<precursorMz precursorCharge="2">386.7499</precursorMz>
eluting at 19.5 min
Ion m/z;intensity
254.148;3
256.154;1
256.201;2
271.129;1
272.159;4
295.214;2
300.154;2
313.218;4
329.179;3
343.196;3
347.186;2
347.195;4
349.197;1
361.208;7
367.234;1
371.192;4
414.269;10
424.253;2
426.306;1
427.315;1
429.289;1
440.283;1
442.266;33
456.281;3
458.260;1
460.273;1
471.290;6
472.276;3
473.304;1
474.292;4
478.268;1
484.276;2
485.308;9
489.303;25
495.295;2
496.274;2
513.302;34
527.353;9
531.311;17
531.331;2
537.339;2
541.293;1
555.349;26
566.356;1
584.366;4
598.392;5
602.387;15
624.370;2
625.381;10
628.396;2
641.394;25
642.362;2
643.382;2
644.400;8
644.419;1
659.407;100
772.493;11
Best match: KALIQ(deam)AK, probability 35%
Ions assigned: {"b3-H2O": 295.214, "b3": 313.218, "y3-H2O": 329.179, "y3": 347.195, "b4": 426.306, "y4-H2O": 442.266, "y4": 460.273, "a5": 527.353, "b5-H2O": 537.339, "b5": 555.349, "y6": 644.400, "precursor": 772.493}

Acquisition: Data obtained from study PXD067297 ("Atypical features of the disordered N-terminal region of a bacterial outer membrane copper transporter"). The biological source of the sample is Caulobacter vibrioides NA1000. Experimental condition: strain: NA1000; medium: PYE. Digested with trypsin. The experiment used timsTOF Pro as its mass spectrometer.